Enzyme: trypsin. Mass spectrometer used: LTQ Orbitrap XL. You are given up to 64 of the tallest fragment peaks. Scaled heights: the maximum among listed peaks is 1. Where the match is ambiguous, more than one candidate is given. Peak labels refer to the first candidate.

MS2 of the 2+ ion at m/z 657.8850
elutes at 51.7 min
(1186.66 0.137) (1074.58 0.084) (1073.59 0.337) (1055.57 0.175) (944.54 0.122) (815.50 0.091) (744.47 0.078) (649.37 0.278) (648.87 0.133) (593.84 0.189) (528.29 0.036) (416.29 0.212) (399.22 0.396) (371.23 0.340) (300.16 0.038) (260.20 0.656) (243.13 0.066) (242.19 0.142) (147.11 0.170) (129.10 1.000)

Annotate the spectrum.
y1-H2O+ 129.10; y2+ 260.20; b3+ 371.23; y10+ 1073.59; parent-NH3++ 649.37; y11++ 593.84; b10+ 1055.57; y1+ 147.11; b2+ 242.19; y11+ 1186.66; parent-H2O++ 648.87; y9+ 944.54; y8+ 815.50; y7+ 744.47; internal-LE 243.13; b10++ 528.29

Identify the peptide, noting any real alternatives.
KLEEAGAKVELK
P(correct): 0.99
Other candidates: nothing close